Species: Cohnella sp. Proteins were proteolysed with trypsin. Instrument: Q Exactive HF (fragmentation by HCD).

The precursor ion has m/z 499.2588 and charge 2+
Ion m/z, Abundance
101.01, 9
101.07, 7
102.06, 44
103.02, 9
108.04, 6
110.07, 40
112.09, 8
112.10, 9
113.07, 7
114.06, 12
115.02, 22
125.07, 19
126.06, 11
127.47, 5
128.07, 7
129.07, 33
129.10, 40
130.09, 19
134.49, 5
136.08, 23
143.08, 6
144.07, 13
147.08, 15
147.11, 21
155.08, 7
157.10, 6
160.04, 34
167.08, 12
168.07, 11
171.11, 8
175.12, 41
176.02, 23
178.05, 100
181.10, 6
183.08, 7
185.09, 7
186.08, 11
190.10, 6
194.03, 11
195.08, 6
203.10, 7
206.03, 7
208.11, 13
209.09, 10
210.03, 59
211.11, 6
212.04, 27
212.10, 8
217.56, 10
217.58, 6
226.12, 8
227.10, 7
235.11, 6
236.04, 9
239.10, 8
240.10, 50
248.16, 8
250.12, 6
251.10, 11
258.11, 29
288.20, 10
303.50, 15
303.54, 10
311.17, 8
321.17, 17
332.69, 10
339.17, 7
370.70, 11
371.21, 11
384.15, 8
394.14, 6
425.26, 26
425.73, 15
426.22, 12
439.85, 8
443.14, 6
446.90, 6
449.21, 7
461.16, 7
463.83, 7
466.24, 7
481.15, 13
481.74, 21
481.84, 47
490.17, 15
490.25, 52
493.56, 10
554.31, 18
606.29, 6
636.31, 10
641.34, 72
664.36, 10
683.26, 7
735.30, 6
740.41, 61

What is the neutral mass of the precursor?
Computed: 996.503 Da. Method: (m/z − 1.00728) × 2.

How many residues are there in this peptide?
The peptide has 8 residues.

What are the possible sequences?
EQVSEHIR [firm]

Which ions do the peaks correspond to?
101.07: Q immonium, 102.06: a1, 110.07: H immonium, 112.09: R-NH3 immonium, 175.12: y1, 240.10: b2-H2O, 258.11: b2, 288.20: y2, 321.17: y5++, 339.17: b3-H2O, 370.70: y6++, 425.26: y3, 425.73: y7-H2O++, 426.22: y7-NH3++, 490.25: parent-H2O++, 554.31: y4, 641.34: y5, 740.41: y6

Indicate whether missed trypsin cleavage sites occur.
No missed sites.

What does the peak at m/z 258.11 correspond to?
mz=258.11; ion=b2; description=the first 2 residues (EQ), charge 1+